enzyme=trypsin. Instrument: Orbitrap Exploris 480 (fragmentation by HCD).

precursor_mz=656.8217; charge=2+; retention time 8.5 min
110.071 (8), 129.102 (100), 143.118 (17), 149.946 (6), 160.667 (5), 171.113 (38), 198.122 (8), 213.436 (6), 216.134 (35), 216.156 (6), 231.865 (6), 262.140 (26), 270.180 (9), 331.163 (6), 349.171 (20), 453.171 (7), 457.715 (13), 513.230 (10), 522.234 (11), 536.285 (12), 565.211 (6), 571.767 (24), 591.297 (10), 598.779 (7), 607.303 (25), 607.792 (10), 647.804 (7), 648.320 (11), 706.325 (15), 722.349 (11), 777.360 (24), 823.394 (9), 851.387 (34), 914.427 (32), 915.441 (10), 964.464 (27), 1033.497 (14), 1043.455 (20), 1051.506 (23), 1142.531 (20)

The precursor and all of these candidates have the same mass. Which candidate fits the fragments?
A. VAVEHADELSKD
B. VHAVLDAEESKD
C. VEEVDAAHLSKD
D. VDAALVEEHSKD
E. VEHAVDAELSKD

A, i.e. VAVEHADELSKD. Ion types: b and y; matched: 18 for A, 4 for B, 5 for C, 4 for D and 9 for E.

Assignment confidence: high, 99%
Fragment ions: {"b2": 171.113, "SK internal": 216.134, "b8": 851.387, "y8": 914.427, "b9": 964.464, "y2": 262.140, "y7": 777.360, "y10^2+": 571.767, "b10": 1051.506, "y3": 349.171, "y10": 1142.531, "y9": 1043.455, "a2": 143.118, "y6": 706.325, "b10-H2O": 1033.497, "y8^2+": 457.715, "b5": 536.285, "y9^2+": 522.234, "b7": 722.349, "y5": 591.297, "y9-H2O^2+": 513.230, "a8": 823.394, "b3": 270.180, "imm. H": 110.071, "SK-H2O internal": 198.122, "y11-NH3^2+": 598.779, "EHAD internal": 453.171, "y3-H2O": 331.163}